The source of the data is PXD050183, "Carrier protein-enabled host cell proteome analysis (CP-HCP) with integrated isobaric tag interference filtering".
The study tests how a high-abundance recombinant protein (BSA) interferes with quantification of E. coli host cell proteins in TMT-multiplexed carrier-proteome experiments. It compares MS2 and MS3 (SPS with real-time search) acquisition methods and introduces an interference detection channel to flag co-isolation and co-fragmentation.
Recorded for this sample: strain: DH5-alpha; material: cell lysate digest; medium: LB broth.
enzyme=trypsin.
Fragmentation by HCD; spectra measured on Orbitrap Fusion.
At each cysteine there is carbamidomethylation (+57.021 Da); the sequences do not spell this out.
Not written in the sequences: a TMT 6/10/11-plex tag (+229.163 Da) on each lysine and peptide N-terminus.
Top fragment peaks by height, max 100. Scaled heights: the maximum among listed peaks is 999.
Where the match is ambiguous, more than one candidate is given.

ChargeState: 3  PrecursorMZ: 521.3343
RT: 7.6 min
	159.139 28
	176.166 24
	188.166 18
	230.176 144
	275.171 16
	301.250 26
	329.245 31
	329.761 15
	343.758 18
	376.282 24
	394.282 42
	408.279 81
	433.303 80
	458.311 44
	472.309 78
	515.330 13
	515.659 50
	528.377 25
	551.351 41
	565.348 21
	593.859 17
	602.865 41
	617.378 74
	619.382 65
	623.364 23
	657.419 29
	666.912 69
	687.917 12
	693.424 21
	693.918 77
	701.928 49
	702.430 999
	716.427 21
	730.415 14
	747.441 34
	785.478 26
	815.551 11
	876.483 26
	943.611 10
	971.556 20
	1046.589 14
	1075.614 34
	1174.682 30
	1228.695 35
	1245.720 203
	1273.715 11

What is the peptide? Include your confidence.
1. VKEQWGK: 0.99

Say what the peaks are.
m/z 408.279: b3^2+
m/z 433.303: y2
m/z 472.309: b4^2+
m/z 617.378: y6^2+
m/z 619.382: y3
m/z 515.659: precursor-17^3+
m/z 747.441: y4
m/z 329.245: b1
m/z 876.483: y5
m/z 301.250: a1
m/z 376.282: y1
m/z 565.348: b5^2+
m/z 343.758: b2^2+
m/z 593.859: b6^2+
m/z 730.415: y4-17
m/z 515.330: precursor-18^3+
m/z 815.551: b3
m/z 943.611: b4